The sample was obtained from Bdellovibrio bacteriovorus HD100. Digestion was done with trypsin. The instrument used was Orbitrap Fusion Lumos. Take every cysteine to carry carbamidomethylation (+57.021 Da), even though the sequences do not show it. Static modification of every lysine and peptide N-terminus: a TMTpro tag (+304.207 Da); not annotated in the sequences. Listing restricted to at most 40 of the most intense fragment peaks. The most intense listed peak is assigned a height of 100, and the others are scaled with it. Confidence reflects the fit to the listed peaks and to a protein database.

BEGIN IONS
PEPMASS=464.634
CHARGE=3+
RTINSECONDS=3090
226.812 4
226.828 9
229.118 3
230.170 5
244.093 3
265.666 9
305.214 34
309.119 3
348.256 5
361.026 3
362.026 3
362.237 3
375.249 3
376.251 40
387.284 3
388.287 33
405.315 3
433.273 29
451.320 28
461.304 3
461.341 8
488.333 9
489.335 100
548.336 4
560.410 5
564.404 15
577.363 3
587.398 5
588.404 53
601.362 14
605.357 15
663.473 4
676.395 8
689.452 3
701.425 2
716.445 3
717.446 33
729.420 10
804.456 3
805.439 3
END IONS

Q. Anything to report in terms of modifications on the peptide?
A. No modifications to list.

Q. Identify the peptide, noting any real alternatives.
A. GAPAQVIK (0.99)

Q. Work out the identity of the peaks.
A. 451.320 -> y(1)+, 564.404 -> y(2)+, 663.473 -> y(3)+, 362.237 -> b(1)+, 433.273 -> b(2)+, 601.362 -> b(4)+, 729.420 -> b(5)+, 701.425 -> a(5)+, 305.214 -> intact tag

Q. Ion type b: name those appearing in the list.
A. b1, b2, b4 and b5.